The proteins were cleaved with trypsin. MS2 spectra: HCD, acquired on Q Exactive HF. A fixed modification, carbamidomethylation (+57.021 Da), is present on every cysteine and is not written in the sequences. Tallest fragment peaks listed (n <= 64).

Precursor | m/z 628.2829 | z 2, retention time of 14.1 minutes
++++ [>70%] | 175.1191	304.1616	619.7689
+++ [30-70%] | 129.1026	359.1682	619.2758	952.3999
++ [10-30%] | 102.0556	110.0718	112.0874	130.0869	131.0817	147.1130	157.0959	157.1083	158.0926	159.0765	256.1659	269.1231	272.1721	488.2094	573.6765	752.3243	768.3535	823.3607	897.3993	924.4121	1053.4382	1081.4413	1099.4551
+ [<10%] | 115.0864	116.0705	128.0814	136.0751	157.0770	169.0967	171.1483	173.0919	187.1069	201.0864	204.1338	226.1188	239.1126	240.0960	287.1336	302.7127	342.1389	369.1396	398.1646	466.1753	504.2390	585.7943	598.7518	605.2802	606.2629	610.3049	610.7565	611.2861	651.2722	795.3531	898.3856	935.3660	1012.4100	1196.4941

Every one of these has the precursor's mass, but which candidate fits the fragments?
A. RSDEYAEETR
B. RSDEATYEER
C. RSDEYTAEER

Choice C (RSDEYTAEER).

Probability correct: 99%
Ions assigned: 175.1191 is y1; 304.1616 is y2; 504.2390 is y4; 605.2802 is y5; 768.3535 is y6; 897.3993 is y7; 1012.4100 is y8; 1099.4551 is y9; 359.1682 is b3; 488.2094 is b4; 651.2722 is b5; 752.3243 is b6; 823.3607 is b7; 952.3999 is b8; 1081.4413 is b9; 157.1083 is y1-H2O; 158.0926 is y1-NH3; 287.1336 is y2-NH3; 342.1389 is b3-NH3; 935.3660 is b8-NH3; 924.4121 is a8; 619.2758 is precursor-H2O++; 619.7689 is precursor-NH3++; 173.0919 is TA internal; 201.0864 is AE internal; 102.0556 is imm. E; 112.0874 is imm. R-NH3; 136.0751 is imm. Y